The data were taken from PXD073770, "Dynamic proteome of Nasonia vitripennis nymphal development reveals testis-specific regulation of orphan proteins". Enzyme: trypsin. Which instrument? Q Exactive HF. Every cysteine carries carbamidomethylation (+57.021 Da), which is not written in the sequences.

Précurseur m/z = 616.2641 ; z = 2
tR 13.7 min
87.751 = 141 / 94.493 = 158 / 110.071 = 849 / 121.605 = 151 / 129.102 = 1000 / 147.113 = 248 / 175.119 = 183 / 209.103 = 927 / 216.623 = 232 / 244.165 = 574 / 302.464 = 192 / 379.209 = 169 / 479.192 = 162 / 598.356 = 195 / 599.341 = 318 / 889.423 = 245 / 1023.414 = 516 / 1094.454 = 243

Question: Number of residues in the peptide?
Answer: A total of 11 residues.

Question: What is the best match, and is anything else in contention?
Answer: HAGIVCDGCDK, very high, 99%

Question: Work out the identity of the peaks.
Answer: 129.102 y1-H2O, 209.103 b2, 110.071 Imm-H, 1023.414 y9, 147.113 y1, 1094.454 y10, 379.209 b4, 479.192 y4

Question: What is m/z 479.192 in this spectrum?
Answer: The ion observed at m/z 479.192 is y4. It represents the last 4 residues (GCDK), charge 1+.